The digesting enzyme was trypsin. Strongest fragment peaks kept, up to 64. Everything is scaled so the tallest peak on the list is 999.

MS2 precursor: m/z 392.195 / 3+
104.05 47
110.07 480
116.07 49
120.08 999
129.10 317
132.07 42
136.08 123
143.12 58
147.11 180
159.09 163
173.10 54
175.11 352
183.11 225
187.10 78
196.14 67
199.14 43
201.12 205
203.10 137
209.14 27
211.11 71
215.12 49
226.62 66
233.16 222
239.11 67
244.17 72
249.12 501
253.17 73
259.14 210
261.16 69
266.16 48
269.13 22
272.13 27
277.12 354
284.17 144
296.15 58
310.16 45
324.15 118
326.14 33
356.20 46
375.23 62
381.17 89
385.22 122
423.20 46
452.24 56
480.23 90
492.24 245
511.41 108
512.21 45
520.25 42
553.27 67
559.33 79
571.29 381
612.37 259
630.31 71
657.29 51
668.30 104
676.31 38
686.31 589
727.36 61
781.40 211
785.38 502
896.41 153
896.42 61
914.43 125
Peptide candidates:
1. IFEVDGETHK (high, 99%)
Mods: none
Chemical formula: C52H79N13O18
Theoretical neutral mass: 1173.5666 Da
Cleavages seen: 6 of 9
Residues whose order the peaks leave open: I1-F2, G6-E7, H9-K10
Labelled peaks:
110.07: H immonium
120.08: F immonium
233.16: a2
239.11: internal TH
249.12: y4-NH3++
261.16: b2
266.16: y2-H2O
277.12: internal FE
284.17: y2
385.22: y3
553.27: y5-H2O
571.29: y5
668.30: y6-H2O
686.31: y6
785.38: y7
896.41: y8-H2O
914.43: y8